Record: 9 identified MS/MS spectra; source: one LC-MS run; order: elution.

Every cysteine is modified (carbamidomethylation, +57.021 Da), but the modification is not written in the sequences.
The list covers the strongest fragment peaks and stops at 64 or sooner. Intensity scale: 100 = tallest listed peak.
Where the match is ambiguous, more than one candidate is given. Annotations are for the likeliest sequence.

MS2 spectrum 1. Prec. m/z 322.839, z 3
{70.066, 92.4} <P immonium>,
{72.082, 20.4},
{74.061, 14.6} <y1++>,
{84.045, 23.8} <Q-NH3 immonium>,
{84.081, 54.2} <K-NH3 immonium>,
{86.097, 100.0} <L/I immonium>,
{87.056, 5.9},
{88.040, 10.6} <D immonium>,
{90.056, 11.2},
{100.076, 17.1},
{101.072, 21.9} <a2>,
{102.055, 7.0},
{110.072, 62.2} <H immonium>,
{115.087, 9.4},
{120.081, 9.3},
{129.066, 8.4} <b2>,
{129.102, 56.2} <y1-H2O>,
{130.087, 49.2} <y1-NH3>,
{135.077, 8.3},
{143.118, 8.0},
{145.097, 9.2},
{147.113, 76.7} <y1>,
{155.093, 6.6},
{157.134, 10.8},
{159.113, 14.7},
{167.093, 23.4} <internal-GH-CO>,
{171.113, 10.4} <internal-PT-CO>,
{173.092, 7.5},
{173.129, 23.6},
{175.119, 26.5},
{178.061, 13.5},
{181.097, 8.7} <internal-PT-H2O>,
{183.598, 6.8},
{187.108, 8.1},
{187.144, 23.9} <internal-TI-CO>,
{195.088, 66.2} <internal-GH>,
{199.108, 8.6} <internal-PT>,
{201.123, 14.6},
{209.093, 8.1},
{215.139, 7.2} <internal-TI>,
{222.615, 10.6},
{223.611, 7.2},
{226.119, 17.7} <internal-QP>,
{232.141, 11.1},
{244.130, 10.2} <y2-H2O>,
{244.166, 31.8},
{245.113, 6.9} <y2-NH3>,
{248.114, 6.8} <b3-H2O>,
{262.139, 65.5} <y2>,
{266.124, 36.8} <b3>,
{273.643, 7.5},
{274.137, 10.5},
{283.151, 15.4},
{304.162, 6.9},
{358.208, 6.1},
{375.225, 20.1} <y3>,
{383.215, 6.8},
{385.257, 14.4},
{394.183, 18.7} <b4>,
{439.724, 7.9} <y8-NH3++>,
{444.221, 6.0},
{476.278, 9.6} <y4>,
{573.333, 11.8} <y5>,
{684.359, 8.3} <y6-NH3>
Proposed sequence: AGHQPTIDK
Probability correct: 99%
Modified residues: none; Theoretical neutral mass: 965.4930 Da; Explained intensity: 71%; Cleavages seen: 7 of 8; From protein: Puromycin-sensitive aminopeptidase (pam-1, Q4TT88)

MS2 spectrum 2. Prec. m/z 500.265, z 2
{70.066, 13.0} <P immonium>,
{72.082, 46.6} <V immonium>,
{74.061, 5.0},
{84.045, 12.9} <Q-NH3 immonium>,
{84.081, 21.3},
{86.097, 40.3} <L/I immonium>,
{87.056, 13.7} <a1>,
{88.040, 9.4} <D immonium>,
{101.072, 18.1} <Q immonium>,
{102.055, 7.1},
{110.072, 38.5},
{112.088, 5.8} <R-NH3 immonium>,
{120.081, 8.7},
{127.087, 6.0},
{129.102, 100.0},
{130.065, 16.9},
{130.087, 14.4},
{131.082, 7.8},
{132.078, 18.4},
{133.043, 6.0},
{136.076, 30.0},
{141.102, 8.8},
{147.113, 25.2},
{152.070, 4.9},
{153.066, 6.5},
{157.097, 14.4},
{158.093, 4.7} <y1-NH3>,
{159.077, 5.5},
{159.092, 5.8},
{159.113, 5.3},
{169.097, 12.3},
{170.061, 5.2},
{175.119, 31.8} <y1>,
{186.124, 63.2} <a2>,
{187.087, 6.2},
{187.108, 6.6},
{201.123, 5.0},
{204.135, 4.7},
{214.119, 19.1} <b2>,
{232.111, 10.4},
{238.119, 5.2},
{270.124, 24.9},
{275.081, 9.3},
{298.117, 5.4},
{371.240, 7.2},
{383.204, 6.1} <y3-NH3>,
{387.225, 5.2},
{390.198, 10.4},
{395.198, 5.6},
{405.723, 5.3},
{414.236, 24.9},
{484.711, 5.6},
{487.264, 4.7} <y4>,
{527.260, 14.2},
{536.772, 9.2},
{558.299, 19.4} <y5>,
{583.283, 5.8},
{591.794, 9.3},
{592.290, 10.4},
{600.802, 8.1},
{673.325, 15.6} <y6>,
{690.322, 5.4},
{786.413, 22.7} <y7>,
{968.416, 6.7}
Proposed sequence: NVLDASPQR
Probability correct: 99%
Modified residues: none; Theoretical neutral mass: 998.5145 Da; Explained intensity: 37%; Cleavages seen: 5 of 8; From protein: Sulfhydryl oxidase (CELE_F47B7.2, H2KZY5)

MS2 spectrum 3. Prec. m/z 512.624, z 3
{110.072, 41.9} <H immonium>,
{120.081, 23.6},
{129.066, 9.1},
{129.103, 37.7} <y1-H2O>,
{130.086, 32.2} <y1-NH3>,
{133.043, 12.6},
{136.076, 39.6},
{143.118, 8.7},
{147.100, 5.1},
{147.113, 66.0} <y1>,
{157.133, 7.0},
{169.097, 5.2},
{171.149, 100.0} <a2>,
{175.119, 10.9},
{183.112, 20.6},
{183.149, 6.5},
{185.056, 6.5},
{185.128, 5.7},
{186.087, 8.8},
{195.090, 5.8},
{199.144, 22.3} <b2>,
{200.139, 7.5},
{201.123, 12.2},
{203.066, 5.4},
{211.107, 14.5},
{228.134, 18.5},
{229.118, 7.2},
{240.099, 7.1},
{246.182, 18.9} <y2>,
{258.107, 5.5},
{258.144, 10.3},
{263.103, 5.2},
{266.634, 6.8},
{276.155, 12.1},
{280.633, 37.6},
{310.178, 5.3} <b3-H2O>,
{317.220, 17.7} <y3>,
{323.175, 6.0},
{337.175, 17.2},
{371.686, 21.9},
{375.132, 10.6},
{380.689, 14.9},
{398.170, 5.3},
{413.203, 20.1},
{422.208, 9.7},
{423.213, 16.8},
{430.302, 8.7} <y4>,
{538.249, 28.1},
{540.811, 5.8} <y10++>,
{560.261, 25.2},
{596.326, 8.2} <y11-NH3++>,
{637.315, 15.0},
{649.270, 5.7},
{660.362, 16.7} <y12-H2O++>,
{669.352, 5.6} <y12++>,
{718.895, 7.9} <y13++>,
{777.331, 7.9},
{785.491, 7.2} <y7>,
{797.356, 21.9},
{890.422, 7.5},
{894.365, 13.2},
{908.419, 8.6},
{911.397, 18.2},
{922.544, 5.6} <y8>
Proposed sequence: VVEQGTHNQLLAVK
Probability correct: 99%
Modified residues: none; Theoretical neutral mass: 1534.8467 Da; Explained intensity: 40%; Cleavages seen: 9 of 13; From protein: p-GlycoProtein related (pgp-8, G5EG03)

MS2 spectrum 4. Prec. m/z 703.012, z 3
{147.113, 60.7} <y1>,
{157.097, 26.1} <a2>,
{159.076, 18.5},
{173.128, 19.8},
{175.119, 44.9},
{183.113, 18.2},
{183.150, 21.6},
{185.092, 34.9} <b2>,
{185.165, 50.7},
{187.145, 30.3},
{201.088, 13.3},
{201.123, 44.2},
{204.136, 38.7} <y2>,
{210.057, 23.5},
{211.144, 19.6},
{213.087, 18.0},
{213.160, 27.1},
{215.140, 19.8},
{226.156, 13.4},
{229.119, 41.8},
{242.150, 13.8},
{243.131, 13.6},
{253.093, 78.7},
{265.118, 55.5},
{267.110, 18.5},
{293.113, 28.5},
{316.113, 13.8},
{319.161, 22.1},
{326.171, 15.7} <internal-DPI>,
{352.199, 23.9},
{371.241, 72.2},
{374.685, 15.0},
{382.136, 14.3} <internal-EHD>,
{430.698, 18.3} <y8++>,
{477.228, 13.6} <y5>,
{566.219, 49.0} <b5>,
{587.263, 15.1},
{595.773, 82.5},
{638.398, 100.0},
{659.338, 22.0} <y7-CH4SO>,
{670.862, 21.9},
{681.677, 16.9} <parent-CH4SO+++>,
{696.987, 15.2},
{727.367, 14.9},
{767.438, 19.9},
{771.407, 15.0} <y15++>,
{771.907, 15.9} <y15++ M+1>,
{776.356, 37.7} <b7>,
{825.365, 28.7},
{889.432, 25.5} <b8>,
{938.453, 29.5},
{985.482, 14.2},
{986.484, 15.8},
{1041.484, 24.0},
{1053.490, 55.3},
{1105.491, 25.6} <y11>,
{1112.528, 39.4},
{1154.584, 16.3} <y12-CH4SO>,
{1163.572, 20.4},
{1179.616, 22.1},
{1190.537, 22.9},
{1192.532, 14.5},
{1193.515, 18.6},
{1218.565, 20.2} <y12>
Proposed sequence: SPEHDPIILSGTHVM(ox)EGSGK
Probability correct: 90%
Modified residues: oxidation on M15; Theoretical neutral mass: 2106.0052 Da; Explained intensity: 26%; Cleavages seen: 9 of 19; From protein: Calcium-transporting ATPase (mca-3, O76832)

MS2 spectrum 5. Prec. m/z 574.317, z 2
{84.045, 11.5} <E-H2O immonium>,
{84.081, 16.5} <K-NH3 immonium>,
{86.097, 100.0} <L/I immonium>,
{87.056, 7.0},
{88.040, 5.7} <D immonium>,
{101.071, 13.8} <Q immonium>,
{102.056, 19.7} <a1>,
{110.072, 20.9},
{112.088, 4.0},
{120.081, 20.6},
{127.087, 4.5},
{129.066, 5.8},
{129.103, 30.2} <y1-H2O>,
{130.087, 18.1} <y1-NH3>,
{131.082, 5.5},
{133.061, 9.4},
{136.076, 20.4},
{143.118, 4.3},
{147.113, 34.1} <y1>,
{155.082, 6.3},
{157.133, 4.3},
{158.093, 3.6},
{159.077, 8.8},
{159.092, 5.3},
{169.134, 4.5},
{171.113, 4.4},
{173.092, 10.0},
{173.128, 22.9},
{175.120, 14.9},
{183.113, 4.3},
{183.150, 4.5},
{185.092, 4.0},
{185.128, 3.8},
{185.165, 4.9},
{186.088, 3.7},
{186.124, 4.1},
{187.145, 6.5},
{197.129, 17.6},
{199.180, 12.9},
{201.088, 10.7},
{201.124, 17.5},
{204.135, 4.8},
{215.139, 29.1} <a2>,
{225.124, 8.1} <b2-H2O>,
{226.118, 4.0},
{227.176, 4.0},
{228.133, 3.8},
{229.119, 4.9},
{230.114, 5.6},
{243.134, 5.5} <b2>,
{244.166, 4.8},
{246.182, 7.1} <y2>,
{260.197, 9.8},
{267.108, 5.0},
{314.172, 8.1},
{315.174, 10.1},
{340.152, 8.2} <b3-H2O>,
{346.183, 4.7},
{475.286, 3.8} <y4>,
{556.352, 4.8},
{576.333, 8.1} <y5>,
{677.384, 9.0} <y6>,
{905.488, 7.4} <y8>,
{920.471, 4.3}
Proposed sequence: ELDLTTTQVK
Probability correct: 99%
Modified residues: none; Theoretical neutral mass: 1146.6132 Da; Explained intensity: 48%; Cleavages seen: 6 of 9; From protein: Homeobox domain-containing protein (ceh-100, Q7K714)

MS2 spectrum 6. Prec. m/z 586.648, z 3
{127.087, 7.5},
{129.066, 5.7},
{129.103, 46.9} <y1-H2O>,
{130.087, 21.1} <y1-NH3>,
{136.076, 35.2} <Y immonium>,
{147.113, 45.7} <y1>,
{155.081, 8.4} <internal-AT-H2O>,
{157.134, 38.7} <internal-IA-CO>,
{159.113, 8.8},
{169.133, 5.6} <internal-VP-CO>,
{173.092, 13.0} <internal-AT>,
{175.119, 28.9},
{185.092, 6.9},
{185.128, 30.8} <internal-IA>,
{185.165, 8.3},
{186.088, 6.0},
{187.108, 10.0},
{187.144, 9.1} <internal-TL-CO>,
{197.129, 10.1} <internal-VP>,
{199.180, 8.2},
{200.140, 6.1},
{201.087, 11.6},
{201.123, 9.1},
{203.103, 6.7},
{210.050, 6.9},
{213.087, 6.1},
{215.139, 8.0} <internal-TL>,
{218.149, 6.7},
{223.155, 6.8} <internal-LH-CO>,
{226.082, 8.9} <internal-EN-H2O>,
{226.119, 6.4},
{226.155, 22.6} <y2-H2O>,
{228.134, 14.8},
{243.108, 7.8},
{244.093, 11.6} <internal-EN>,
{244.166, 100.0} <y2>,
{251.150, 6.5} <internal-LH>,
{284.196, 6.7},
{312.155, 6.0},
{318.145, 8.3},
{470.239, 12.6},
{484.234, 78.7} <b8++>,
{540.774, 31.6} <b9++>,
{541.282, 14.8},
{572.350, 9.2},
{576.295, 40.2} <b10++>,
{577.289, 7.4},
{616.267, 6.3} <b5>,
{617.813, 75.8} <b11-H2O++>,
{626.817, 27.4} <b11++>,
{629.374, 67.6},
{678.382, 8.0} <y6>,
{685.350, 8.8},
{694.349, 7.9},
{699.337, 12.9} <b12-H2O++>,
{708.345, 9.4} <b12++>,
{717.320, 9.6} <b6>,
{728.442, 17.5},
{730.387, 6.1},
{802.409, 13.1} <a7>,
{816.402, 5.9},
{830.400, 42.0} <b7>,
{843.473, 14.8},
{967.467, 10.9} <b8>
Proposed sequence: SRENETLHIATYVPK
Probability correct: 99%
Modified residues: none; Theoretical neutral mass: 1756.9108 Da; Explained intensity: 68%; Cleavages seen: 10 of 14; From protein: Calponin-homology (CH) domain-containing protein (fln-2, D0VWL6)

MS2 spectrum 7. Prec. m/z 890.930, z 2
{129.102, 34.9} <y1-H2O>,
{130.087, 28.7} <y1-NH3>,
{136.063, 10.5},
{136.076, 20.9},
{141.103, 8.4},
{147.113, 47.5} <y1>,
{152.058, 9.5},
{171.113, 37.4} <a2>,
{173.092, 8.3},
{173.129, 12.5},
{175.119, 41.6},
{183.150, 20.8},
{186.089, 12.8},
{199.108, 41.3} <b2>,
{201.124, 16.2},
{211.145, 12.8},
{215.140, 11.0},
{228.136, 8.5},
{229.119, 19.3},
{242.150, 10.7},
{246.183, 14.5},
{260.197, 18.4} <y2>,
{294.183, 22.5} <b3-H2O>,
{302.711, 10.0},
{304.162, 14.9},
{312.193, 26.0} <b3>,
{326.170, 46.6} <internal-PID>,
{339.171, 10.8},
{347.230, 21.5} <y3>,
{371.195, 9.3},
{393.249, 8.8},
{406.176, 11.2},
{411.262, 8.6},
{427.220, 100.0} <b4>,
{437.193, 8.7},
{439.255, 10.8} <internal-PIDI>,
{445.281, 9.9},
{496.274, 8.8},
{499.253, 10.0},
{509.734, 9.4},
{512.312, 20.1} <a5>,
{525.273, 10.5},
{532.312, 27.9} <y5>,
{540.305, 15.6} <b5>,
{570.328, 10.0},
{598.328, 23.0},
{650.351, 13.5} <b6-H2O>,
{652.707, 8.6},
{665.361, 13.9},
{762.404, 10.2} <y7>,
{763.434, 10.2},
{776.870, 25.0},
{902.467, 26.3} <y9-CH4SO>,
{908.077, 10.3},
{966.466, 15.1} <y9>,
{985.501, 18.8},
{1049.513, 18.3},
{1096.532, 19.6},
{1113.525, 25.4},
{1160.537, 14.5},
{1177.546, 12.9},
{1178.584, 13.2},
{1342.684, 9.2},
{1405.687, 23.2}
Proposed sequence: TPIDIQM(ox)GM(ox)TEGQSLK
Probability correct: 99%
Modified residues: oxidation on M7 and oxidation on M9; Theoretical neutral mass: 1779.8383 Da; Explained intensity: 47%; Cleavages seen: 10 of 15; From protein: Succinate--CoA ligase [GDP-forming] subunit beta, mitochondrial (sucg-1, P53589)

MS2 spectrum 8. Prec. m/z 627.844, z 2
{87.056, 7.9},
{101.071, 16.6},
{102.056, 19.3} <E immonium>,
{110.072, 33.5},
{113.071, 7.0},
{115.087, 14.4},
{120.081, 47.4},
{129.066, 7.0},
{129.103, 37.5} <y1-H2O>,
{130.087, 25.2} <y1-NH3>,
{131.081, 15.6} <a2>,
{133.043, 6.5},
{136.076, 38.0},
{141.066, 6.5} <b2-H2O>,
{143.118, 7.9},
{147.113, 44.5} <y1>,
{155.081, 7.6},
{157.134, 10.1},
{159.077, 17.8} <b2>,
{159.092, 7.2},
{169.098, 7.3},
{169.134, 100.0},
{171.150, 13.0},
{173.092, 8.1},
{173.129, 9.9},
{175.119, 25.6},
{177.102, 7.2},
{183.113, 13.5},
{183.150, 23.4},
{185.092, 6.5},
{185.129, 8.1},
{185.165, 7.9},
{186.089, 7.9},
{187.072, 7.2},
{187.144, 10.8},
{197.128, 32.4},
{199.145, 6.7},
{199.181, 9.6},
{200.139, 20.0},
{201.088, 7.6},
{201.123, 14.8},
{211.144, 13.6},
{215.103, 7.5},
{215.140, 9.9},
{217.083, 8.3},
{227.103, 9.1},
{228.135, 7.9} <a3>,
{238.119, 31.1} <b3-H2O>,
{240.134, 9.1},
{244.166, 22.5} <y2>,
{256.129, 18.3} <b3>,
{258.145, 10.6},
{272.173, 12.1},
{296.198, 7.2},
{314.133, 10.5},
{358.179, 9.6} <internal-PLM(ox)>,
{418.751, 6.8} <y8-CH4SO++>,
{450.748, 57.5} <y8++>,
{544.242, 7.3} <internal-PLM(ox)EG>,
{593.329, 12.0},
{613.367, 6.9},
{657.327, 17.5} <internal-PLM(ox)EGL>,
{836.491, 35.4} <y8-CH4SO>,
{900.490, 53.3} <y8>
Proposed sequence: GTPVPLM(ox)EGLPK
Probability correct: 90%
Modified residues: oxidation on M7; Theoretical neutral mass: 1253.6690 Da; Explained intensity: 39%; Cleavages seen: 5 of 11; From protein: EKC/KEOPS complex subunit TPRKB (CELE_W03F8.4, O44566)

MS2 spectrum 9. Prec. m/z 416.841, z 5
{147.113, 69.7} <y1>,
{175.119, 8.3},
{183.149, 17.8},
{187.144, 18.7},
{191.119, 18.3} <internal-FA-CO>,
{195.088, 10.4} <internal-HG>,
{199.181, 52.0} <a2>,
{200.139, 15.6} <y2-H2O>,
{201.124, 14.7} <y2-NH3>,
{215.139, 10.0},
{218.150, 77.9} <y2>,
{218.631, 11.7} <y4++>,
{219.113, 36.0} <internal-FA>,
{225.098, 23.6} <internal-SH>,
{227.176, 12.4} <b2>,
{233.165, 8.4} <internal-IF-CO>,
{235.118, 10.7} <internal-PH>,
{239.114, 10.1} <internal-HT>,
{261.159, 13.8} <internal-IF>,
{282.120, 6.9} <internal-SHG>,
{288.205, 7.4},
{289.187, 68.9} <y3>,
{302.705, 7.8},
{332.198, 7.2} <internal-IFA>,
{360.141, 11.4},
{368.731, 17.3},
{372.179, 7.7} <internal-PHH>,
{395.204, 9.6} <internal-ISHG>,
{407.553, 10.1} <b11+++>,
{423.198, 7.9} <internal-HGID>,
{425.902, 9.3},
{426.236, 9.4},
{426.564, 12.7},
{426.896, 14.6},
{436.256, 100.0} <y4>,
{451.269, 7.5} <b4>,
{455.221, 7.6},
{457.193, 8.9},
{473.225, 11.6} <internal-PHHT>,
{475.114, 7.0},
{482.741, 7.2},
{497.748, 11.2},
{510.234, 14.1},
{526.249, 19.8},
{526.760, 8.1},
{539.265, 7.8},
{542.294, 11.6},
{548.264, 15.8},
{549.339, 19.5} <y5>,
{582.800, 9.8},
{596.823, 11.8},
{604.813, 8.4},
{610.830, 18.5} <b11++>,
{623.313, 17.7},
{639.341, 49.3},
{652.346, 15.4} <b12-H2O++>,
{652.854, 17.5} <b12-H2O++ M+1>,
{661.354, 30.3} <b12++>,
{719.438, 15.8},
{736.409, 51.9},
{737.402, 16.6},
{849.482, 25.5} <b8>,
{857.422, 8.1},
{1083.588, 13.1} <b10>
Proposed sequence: LISHGIDIPHHTPLIFAAK
Probability correct: 99%
Modified residues: none; Theoretical neutral mass: 2079.1629 Da; Explained intensity: 63%; Cleavages seen: 11 of 18; From protein: Autophagy-related protein 5 (atg-5, Q3V5I7)

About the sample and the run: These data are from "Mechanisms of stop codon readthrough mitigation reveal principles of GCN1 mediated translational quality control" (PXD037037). Species in the dataset: Caenorhabditis elegans and Homo sapiens. Digest: trypsin. Setup: Q Exactive HF, HCD.